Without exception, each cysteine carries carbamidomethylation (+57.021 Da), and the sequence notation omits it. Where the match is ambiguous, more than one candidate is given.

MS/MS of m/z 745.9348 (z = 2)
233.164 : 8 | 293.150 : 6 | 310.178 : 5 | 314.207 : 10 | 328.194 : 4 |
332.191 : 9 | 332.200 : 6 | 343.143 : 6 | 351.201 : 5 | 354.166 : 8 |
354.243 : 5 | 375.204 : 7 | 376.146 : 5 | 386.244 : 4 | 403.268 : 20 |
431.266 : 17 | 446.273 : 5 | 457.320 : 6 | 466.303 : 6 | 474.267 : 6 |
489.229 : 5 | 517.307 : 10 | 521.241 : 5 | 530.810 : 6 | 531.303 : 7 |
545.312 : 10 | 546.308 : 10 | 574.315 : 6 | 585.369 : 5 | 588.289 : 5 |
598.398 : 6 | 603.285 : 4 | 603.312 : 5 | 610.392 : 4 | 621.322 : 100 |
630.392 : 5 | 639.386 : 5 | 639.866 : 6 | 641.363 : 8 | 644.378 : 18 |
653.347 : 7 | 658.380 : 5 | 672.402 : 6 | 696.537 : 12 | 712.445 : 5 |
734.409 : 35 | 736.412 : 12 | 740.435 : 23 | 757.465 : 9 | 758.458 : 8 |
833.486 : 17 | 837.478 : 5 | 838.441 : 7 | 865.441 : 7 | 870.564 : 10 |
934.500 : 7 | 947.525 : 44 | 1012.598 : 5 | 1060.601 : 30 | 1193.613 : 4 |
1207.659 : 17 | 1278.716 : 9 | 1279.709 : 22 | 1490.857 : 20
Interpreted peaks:
621.322	y5
947.525	y8
734.409	y6
1060.601	y9
740.435	b7-17
833.486	y7
431.266	b4
1207.659	y10
870.564	b8
757.465	b7
1278.716	y11
641.363	b6-17
375.204	internal FLN
474.267	y8^2
530.810	y9^2
332.200	internal AFL
639.866	y11^2
658.380	b6
603.312	y5-18
Best match: IVAFLNVIPDYVK
ID confidence: 99%
Lower-ranked matches: none close
PTMs: none
Error: +0.4 ppm
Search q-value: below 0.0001
Source protein: Phosphatidylglycerol lysyltransferase (SAMN05444388_104400, A0A1M5N2N8)
Position in protein: 751-763
Neutral mass: 1489.855 Da
Order not fixed by the main ion series: I1-V2, P9-K13

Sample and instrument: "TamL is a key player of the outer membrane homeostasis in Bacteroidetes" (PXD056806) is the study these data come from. Sample origin: Flavobacterium johnsoniae. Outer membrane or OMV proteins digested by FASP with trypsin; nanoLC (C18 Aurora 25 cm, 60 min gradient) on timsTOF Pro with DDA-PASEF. Digest: trypsin. Instrument = timsTOF Pro.